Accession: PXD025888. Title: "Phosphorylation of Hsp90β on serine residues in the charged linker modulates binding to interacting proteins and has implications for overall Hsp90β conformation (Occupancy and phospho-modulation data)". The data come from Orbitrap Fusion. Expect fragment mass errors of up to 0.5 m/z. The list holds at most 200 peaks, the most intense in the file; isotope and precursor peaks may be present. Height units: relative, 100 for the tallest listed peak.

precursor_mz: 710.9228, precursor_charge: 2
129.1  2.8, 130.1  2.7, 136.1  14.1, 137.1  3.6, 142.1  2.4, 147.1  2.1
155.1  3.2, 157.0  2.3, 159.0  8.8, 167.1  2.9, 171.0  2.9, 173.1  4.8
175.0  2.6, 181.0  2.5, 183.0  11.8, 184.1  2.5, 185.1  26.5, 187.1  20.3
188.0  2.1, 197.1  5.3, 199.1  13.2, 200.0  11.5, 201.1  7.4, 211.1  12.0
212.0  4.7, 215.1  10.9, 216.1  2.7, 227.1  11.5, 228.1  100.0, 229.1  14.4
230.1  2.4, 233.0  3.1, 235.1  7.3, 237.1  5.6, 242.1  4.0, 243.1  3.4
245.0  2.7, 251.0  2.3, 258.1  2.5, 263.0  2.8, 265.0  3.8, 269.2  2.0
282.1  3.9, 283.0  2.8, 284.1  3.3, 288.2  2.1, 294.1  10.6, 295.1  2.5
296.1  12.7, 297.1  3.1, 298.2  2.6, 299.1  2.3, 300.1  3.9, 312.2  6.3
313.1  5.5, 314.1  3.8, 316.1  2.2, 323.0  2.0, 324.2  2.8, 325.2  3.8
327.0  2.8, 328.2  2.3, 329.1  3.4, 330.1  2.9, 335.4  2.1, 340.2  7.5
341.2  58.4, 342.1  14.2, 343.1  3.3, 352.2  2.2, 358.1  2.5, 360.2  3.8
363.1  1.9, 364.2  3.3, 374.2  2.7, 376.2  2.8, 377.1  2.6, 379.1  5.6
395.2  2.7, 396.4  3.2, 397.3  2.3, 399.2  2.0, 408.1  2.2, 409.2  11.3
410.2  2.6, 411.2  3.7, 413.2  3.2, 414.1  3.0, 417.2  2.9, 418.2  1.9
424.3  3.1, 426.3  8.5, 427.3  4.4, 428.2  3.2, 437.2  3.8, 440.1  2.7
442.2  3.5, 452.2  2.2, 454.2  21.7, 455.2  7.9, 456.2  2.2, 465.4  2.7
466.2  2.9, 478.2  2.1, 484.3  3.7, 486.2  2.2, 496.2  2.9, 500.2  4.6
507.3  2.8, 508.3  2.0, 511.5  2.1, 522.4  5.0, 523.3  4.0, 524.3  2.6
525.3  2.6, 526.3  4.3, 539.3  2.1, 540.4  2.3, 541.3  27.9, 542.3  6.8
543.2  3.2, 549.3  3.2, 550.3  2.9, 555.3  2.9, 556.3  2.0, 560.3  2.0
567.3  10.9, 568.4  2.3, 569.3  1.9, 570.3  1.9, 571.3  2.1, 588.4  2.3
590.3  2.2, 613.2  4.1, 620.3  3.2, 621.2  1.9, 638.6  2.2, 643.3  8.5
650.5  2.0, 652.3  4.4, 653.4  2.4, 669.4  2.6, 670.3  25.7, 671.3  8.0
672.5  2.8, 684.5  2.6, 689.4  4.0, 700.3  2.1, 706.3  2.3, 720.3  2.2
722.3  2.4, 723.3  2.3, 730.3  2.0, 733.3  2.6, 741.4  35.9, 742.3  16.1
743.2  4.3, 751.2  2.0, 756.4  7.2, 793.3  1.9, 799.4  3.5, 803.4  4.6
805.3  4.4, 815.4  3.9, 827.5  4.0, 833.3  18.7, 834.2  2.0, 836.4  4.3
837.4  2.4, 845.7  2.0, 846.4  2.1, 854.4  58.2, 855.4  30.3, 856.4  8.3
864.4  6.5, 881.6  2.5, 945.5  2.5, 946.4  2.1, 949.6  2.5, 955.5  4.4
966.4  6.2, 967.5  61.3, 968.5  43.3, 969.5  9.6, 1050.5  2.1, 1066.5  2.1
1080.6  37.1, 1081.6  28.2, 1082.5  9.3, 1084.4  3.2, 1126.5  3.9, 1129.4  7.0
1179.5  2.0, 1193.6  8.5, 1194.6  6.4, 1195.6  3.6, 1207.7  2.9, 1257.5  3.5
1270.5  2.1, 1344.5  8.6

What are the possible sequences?
LNIIIIAEGAIDR[+10.0083] (0.99)

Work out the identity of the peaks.
167.1 y1-H2O, 185.1 y1, 211.1 b2-NH3, 228.1 b2, 282.1 y2-H2O, 300.1 y2, 324.2 b3-NH3, 341.2 b3, 395.2 y3-H2O, 413.2 y3, 426.3 a4, 437.2 b4-NH3, 454.2 b4, 455.2 b4 13C, 466.2 y4-H2O, 541.3 y5, 542.3 y5 13C, 549.3 b5-H2O, 567.3 b5, 568.4 b5 13C, 670.3 y6, 671.3 y6 13C, 741.4 y7, 742.3 y7 13C, 836.4 y8-H2O, 854.4 y8, 855.4 y8 13C, 967.5 y9, 968.5 y9 13C, 1080.6 y10, 1081.6 y10 13C, 1193.6 y11, 1194.6 y11 13C

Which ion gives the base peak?
At m/z 228.1: b2, corresponding to the first 2 residues (LN), charge 1+.

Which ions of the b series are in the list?
b2, b3, b4 and b5.

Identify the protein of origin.
ATP-dependent 6-phosphofructokinase, liver type (PFKL, P17858), residues 257 to 269.